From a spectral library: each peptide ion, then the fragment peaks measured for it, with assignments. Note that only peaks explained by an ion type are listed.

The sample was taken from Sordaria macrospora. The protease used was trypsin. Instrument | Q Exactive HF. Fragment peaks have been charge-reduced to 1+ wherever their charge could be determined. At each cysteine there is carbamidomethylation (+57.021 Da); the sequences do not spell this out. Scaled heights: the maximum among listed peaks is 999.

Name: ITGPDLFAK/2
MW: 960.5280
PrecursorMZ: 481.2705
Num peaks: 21
70.066 208 imm(P)
84.082 57 imm(K-NH3)
86.097 999 imm(L/I)
120.081 134 imm(F)
129.103 132 y1-H2O
130.087 41 y1-NH3
147.113 85 y1
187.144 397 a2
197.129 36 b2-H2O
200.140 35 y2-H2O
201.124 38 y2-NH3
213.087 35 internal-PD
215.140 148 b2
254.149 42 b3-H2O
270.109 44 internal-GPD
326.171 49 internal-PDL
365.220 97 y3
478.304 55 y4
690.381 154 y6
747.406 227 y7
848.450 154 y8
Probability: 99%